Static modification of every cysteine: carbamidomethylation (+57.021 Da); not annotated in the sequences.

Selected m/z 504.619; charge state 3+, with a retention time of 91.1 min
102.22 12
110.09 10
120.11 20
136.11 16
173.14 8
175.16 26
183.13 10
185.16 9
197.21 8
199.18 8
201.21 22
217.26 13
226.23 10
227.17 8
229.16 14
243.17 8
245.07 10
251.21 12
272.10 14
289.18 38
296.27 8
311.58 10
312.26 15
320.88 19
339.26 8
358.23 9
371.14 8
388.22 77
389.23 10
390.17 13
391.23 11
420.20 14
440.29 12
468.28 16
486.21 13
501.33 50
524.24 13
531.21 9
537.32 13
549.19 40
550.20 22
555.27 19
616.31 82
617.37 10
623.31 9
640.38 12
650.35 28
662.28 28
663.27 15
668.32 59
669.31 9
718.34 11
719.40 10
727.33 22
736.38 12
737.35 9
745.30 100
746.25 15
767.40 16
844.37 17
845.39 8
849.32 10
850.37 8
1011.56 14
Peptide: [Delta:H(2)C(2)]-AKLESLVEDLVNR - leaning, 80%
Observed mass: 1510.835 Da
Assignments: 745.30 [y6], 616.31 [y5], 388.22 [y3], 668.32 [b6], 501.33 [y4], 289.18 [y2], 650.35 [b6-H2O], 175.16 [y1], 555.27 [b5], 844.37 [y7], 767.40 [b7], 468.28 [b4], 746.25 [y6 isotope], 272.10 [y2-NH3], 1011.56 [b9], 537.32 [b5-H2O], 251.21 [y4 2+], 389.23 [y3 isotope], 617.37 [y5 isotope], 845.39 [y7 isotope], 339.26 [b3], 371.14 [y3-NH3]

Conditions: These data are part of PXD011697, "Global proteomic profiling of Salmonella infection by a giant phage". The sample derives from Salmonella phage SPN3US. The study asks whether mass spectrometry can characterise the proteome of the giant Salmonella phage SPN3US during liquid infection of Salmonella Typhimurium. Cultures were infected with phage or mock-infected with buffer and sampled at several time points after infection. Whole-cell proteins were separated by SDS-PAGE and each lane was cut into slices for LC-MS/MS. The proteins underwent trypsin digestion. The data come from Orbitrap Fusion Lumos. MS2 resolution: low (0.5 m/z tolerance).